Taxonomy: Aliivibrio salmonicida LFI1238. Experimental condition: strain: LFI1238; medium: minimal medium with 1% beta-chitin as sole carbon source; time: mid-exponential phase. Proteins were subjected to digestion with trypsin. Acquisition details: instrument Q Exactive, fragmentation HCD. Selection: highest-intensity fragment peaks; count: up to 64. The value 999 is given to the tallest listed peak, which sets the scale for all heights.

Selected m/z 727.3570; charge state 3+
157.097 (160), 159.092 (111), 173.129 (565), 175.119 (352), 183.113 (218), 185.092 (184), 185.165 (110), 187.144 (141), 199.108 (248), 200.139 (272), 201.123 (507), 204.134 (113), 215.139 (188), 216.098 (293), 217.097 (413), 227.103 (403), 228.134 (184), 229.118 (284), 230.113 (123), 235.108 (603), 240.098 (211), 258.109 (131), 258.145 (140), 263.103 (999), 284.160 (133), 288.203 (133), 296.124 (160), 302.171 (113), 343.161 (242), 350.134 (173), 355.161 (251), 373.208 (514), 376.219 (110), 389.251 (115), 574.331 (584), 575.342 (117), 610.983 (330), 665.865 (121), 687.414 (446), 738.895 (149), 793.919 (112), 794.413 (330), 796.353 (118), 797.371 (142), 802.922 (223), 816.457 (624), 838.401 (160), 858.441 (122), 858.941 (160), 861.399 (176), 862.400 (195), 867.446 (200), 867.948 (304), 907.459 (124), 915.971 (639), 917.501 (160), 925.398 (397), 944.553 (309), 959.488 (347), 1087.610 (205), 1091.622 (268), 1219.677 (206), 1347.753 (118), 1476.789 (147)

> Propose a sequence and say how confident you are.
FDSPEQEQQFKELGQTLR
Estimated confidence: 0.99
Not ruled out: n/a

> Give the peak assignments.
157.097 internal SP-CO, 175.119 y1, 185.092 internal SP, 187.144 internal TL-CO, 199.108 internal PE-CO, 215.139 internal TL, 227.103 internal PE, 230.113 internal QT, 235.108 a2, 240.098 internal EQ-H2O, 258.109 internal EQ, 258.145 internal KE, 263.103 b2, 288.203 y2, 350.134 b3, 355.161 internal PEQ, 389.251 y3, 574.331 y5, 610.983 y15^3, 665.865 y11-NH3^2, 687.414 y6, 738.895 y12^2, 793.919 y13-H2O^2, 794.413 y13-NH3^2, 802.922 y13^2, 816.457 y7, 858.441 y14-H2O^2, 858.941 y14-H2O^2 13C, 867.446 y14^2, 867.948 y14^2 13C, 907.459 y15-NH3^2, 915.971 y15^2, 944.553 y8, 959.488 y16^2, 1091.622 y9, 1219.677 y10, 1476.789 y12